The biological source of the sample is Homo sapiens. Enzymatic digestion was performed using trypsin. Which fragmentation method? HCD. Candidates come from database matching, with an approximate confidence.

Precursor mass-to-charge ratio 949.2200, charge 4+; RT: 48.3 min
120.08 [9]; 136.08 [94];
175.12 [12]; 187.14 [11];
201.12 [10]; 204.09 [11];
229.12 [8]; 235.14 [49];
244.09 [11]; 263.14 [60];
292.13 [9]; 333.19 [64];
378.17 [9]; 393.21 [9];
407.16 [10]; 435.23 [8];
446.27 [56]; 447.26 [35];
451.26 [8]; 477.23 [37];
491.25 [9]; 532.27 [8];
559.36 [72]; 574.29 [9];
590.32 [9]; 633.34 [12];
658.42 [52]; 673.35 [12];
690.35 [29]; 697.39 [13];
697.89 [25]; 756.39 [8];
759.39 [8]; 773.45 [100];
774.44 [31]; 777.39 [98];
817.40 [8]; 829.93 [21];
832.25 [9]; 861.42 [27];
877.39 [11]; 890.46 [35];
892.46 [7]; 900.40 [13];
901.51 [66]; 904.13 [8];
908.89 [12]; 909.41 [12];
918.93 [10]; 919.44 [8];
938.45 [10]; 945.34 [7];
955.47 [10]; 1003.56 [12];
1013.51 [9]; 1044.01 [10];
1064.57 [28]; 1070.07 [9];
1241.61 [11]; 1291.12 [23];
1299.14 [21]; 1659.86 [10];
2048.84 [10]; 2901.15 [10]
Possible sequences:
1) VYVDITTYNQDN(deam)ETLEVHPPPTTTYQDVILGTR [55%]
2) VYVDITTYNQDNETLEVHPPPTTTYQDVILGTR via the M+1 peak [30%]
3) none of these [15%]
Protein match: GPI-anchor transamidase component PIGT (PIGT, Q969N2)
Protein positions: 280-312
Taxon: Homo sapiens
Observed mass: 3792.851 Da
Explained peaks under the best match: 136.08 Imm-Y | 175.12 y1 | 201.12 internal DI-CO | 229.12 internal DI | 235.14 a2 | 244.09 internal QD | 263.14 b2 | 292.13 internal YQ | 333.19 y3 | 378.17 internal YVD | 393.21 internal PPPT | 407.16 internal YQD | 446.27 y4 | 451.26 y8²⁺ | 477.23 b4 | 491.25 internal YVDI | 559.36 y5 | 590.32 b5 | 658.42 y6 | 673.35 b6-H2O | 773.45 y7 | 829.93 y15²⁺ | 901.51 y8 | 955.47 b8 | 1064.57 y9 | 1241.61 y22²⁺ | 1299.14 y23²⁺